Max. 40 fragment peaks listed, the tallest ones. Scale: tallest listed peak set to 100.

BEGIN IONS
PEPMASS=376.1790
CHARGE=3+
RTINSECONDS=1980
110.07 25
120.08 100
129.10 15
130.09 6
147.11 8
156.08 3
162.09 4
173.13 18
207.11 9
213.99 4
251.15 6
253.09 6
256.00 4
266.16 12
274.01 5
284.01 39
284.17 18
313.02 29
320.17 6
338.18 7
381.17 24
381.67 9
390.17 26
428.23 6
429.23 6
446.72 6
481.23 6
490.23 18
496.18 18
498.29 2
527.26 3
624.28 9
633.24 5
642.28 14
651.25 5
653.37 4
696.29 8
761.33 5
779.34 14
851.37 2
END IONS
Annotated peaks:
- 147.11: y1
- 284.17: y2
- 527.26: y4
- 642.28: y5
- 779.34: y6
- 390.17: y6++
- 446.72: y7++
- 490.23: y8++
- 129.10: y1-H2O
- 130.09: y1-NH3
- 266.16: y2-H2O
- 624.28: y5-H2O
- 761.33: y6-H2O
- 381.17: y6-H2O++
- 481.23: y8-H2O++
- 207.11: a2
- 251.15: int IH
- 253.09: int HD
- 320.17: int SIH-H2O
- 338.18: int SIH
- 496.18: int HDQD
- 110.07: imm. H
- 120.08: imm. F
Best candidate: FSIHDQDHK [confident, 99%]
Modified residues: none
Chemical formula: C49H71N15O16
Mass error: -4.6 ppm
Explained intensity: 70%
Bond coverage: 7 of 8
Order not fixed by the main ion series: Q6-D7

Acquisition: Material from Homo sapiens was analysed. Peptides were produced with trypsin as the protease. The fragmentation method was HCD.